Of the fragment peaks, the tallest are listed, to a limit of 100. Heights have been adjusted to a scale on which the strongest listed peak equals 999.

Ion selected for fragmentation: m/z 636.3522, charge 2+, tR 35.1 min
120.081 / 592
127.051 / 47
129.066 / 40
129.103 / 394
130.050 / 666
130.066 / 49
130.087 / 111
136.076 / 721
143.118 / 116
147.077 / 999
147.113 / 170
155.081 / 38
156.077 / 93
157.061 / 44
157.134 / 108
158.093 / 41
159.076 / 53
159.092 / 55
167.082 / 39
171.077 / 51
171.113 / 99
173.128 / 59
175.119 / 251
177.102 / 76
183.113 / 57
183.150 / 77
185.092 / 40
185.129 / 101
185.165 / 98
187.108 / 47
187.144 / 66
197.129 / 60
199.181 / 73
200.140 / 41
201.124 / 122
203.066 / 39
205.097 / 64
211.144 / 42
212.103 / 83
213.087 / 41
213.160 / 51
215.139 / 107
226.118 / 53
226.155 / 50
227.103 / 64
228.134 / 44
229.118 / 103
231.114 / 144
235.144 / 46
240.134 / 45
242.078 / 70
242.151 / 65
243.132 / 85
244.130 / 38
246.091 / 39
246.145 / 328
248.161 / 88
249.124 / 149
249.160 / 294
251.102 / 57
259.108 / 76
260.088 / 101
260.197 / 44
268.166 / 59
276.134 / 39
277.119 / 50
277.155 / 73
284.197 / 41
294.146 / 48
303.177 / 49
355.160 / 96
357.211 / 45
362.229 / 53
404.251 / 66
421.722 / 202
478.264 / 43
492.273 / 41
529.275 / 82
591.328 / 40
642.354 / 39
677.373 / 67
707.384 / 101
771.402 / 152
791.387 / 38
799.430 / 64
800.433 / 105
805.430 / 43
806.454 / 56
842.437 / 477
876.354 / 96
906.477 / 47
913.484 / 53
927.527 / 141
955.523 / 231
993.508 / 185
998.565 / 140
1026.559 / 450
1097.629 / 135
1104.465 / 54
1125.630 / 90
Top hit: GSRVEIEAIAVQ (prob. 99%)
PTMs: none; Explained intensity: 37%; Cleavages seen: 7 of 11; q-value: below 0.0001; Protein's organism: Mus musculus; Observed mass: 1270.690 Da; Cleavage: one end was not made by the enzyme; Order not shown by the fragments: G1-E5
Annotation:
127.051 → b2-H2O
129.066 → y1-H2O
130.050 → y1-NH3
147.077 → y1
228.134 → y2-H2O
229.118 → y2-NH3
246.145 → y2
284.197 → int. IAV
421.722 → b8(2+)
478.264 → b9(2+)
529.275 → b5
642.354 → b6
771.402 → b7
842.437 → b8
927.527 → a9
955.523 → b9
998.565 → a10
1026.559 → b10
1097.629 → a11
1125.630 → b11

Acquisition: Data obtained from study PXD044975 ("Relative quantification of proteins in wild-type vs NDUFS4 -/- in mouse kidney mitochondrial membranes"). This sample is of Mus musculus origin. Conditions of this sample: material: kidney mitochondrial membranes; genotype: wild type; health: healthy; time: age 4-5 weeks. The peptides result from digestion with trypsin. The fragmentation method was HCD, and the measurements were made on Q Exactive HF.